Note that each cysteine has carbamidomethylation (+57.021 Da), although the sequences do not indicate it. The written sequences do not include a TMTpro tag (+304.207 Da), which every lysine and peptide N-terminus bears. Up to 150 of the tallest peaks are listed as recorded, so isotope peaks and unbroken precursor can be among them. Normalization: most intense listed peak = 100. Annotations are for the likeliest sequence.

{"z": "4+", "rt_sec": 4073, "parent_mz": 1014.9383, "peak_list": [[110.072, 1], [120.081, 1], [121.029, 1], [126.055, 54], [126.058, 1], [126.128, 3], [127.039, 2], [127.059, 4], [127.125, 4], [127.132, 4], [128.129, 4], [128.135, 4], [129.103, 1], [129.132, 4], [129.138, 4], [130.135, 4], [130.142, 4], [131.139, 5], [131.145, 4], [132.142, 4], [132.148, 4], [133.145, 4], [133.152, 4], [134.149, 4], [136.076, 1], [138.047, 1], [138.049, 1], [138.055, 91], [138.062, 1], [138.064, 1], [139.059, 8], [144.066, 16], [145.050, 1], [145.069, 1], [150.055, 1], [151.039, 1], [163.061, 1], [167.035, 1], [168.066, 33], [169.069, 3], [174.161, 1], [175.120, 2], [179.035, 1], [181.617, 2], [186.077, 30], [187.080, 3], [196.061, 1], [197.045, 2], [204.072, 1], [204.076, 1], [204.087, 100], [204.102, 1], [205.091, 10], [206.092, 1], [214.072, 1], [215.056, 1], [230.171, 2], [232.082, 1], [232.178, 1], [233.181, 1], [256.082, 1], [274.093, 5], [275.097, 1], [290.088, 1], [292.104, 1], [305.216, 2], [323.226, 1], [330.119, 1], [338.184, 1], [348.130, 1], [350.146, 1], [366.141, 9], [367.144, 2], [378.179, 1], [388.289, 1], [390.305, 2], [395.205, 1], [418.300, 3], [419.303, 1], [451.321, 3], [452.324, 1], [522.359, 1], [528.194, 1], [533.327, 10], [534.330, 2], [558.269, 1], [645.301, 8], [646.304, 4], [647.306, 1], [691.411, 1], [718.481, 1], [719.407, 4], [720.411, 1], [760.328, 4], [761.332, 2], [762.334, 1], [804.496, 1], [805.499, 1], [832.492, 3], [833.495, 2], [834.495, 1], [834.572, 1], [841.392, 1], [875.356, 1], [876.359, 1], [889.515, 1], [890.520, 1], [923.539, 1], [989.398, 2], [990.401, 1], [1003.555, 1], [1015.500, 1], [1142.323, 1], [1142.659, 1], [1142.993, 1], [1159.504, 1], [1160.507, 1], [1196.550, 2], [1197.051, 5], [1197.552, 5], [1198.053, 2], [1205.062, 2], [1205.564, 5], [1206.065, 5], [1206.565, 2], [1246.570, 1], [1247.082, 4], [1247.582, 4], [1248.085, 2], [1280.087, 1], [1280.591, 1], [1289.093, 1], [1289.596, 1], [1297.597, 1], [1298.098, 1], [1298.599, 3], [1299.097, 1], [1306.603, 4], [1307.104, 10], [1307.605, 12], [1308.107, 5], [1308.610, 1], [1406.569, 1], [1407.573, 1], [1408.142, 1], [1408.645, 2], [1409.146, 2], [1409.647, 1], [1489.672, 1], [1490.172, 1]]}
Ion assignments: [(175.120, "y_1 +R"), (395.205, "y_3 +GY"), (645.301, "y_5 +SY"), (760.328, "y_6 +D"), (875.356, "y_7 +D"), (989.398, "y_8 +N"), (1159.504, "y_10 +GL"), (418.300, "b_1 +L"), (533.327, "b_2 +D"), (719.407, "b_3 +W"), (832.492, "b_4 +L"), (889.515, "b_5 +G"), (390.305, "a_1"), (691.411, "a_3"), (804.496, "a_4"), (138.055, "ox HexNAc fragment"), (144.066, "ox HexNAc fragment"), (168.066, "ox HexNAc-2H2O"), (186.077, "ox HexNAc-H2O"), (204.087, "ox HexNAc"), (366.141, "ox HexHexNAc"), (1205.062, "Y0^2"), (1306.603, "Y1^2"), (305.216, "tag ion"), (126.128, "tag reporter"), (127.125, "tag reporter"), (127.132, "tag reporter"), (128.129, "tag reporter"), (128.135, "tag reporter"), (129.132, "tag reporter"), (129.138, "tag reporter"), (130.135, "tag reporter"), (130.142, "tag reporter"), (131.139, "tag reporter"), (131.145, "tag reporter"), (132.142, "tag reporter"), (132.148, "tag reporter"), (133.145, "tag reporter"), (133.152, "tag reporter"), (134.149, "tag reporter"), (139.059, "ox HexNAc fragment M+1"), (145.069, "ox HexNAc fragment M+1"), (169.069, "ox HexNAc-2H2O M+1"), (187.080, "ox HexNAc-H2O M+1"), (205.091, "ox HexNAc M+1"), (206.092, "ox HexNAc M+2"), (367.144, "ox HexHexNAc M+1"), (419.303, "b_1 M+1"), (534.330, "b_2 M+1"), (646.304, "y_5 M+1"), (647.306, "y_5 M+2"), (720.411, "b_3 M+1"), (761.332, "y_6 M+1"), (762.334, "y_6 M+2"), (805.499, "a_4 M+1"), (833.495, "b_4 M+1"), (834.495, "b_4 M+2"), (876.359, "y_7 M+1"), (890.520, "b_5 M+1"), (990.401, "y_8 M+1"), (1160.507, "y_10 M+1"), (1205.564, "Y0^2 M+1"), (1206.065, "Y0^2 M+2"), (1206.565, "Y0^2 M+3"), (1307.104, "Y1^2 M+1"), (1307.605, "Y1^2 M+2"), (1308.107, "Y1^2 M+3")]
Best candidate: LDWLGNCSGLNDDSYGYR with an N-glycan of about 1648 Da, composition not settled (highly likely)
Neutral mass: 4055.724 Da

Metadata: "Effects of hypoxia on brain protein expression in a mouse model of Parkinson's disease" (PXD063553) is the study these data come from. The biological source of the sample is Mus musculus. The sample: strain: C57BL/6J; material: substantia nigra; extract: phosphopeptide enrichment (Fe-NTA); method: TMTpro multiplex, Orbitrap LC-MS/MS; mixed conditions: alpha-synuclein monomer or preformed fibril injection, normoxia (21% oxygen) or hypoxia (11% oxygen). The protease used was trypsin. Fragmentation mode: HCD.